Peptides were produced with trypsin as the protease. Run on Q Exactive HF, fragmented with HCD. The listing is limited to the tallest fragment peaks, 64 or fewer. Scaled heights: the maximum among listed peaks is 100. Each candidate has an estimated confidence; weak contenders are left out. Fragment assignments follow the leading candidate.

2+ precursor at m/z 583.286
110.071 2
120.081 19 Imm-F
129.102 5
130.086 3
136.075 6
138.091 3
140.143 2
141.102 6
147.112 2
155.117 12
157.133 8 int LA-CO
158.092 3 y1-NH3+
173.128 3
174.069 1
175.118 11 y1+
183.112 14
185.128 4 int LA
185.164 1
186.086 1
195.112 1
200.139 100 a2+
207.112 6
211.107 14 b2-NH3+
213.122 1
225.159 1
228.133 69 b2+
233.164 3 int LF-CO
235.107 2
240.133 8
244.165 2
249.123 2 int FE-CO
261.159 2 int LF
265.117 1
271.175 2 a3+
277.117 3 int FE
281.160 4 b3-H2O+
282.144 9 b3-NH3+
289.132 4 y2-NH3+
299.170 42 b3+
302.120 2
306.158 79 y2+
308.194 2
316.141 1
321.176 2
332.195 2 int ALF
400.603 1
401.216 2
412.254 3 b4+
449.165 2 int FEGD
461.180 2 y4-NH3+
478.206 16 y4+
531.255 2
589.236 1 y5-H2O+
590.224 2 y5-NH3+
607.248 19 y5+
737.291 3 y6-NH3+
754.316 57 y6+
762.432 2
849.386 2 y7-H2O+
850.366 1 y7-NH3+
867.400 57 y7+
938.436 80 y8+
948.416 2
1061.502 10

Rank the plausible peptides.
NLALFEGDMR (confident)

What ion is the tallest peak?
At m/z 200.139: a2+, corresponding to the first 2 residues (NL), charge 1+, minus CO.

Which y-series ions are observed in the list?
y1, y2, y4, y5, y6, y7 and y8.

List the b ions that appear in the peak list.
b2, b3 and b4.

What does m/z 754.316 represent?
The annotation at m/z 754.316 is y6+, which stands for the last 6 residues (FEGDMR), charge 1+.